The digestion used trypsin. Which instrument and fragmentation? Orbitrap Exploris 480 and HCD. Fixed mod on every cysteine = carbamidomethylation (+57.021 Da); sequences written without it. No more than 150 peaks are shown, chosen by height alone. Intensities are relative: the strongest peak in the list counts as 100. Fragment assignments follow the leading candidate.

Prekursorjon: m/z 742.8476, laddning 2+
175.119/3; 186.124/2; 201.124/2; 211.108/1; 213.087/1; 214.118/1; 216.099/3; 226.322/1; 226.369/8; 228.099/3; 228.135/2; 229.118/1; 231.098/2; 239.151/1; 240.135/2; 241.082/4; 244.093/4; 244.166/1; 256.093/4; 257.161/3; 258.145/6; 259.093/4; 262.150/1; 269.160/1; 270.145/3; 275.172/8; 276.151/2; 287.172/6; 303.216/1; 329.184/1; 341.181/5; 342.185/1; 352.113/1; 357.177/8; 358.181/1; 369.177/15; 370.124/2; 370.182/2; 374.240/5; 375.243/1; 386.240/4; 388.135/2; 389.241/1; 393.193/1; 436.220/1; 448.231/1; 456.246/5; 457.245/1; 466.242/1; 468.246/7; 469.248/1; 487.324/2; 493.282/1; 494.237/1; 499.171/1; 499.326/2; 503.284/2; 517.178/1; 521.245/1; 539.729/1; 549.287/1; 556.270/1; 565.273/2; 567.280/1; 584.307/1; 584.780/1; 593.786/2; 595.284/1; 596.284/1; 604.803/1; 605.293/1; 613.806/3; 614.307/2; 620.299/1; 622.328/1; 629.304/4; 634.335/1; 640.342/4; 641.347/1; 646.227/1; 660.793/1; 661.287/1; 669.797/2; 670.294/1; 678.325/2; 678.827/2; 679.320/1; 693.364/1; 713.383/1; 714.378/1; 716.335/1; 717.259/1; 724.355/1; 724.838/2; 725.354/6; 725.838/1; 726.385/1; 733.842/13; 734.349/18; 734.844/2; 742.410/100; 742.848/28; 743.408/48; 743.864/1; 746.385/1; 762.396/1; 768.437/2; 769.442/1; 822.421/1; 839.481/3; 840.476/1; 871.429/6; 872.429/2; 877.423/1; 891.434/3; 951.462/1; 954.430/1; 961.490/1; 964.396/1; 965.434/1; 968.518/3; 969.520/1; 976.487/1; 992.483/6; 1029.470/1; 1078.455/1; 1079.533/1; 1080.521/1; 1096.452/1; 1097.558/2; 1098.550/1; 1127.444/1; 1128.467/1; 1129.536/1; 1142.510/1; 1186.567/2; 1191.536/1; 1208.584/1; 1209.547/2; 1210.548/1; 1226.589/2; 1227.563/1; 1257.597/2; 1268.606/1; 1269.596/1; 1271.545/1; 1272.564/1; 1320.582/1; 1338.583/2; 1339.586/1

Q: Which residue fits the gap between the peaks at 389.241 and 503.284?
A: Between the peaks lies a gap of 114.043, matching asparagine (N), for which the residue mass is 114.043.

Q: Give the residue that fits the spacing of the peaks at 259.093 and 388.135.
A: The gap comes to 129.042. The residue that fits is glutamate (E), residue mass 129.043.

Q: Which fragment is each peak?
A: 276.151 [y2 +EK], 389.241 [y3 +L], 503.284 [y4 +N], 640.342 [y5 +H], 768.437 [y6 +K], 839.481 [y7 +A], 968.518 [y8 +E], 1097.558 [y9 +E], 549.287 [y9 2+], 1226.589 [y10 +E], 613.806 [y10 2+], 678.325 [y11 2+ +E], 259.093 [b2 +EE], 388.135 [b3 +E], 517.178 [b4 +E], 646.227 [b5 +E], 717.259 [b6 +A], 1096.452 [b9 +KHN], 1209.547 [b10 +L], 1338.583 [b11 +E], 669.797 [b11 2+], 258.145 [y2-H2O], 622.328 [y5-H2O], 1080.521 [y9-NH3], 1208.584 [y10-H2O], 604.803 [y10-H2O 2+], 605.293 [y10-NH3 2+], 241.082 [b2-H2O], 370.124 [b3-H2O], 499.171 [b4-H2O], 964.396 [b8-H2O], 1078.455 [b9-H2O], 539.729 [b9-H2O 2+], 1191.536 [b10-H2O], 1320.582 [b11-H2O], 660.793 [b11-H2O 2+], 661.287 [b11-NH3 2+], 231.098 [a2], 733.842 [prec-H2O 2+], 742.848 [prec 2+], 329.184 [int. EAK], 357.177 [int. NLE], 466.242 [int. EAKH], 494.237 [int. HNLE], 358.181 [int. NLE isotope], 614.307 [y10 2+ isotope], 641.347 [y5 isotope], 670.294 [b11 2+ isotope], 678.827 [y11 2+ isotope], 734.349 [prec-H2O 2+ isotope], 769.442 [y6 isotope], 969.520 [y8 isotope], 1210.548 [b10 isotope], 1339.586 [b11 isotope]

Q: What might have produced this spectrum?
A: EEEEEAKHNLEK, probability 99%

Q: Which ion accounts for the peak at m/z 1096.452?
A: Ion: b9. m/z: 1096.452. Corresponds to the first 9 residues (EEEEEAKHN), charge 1+.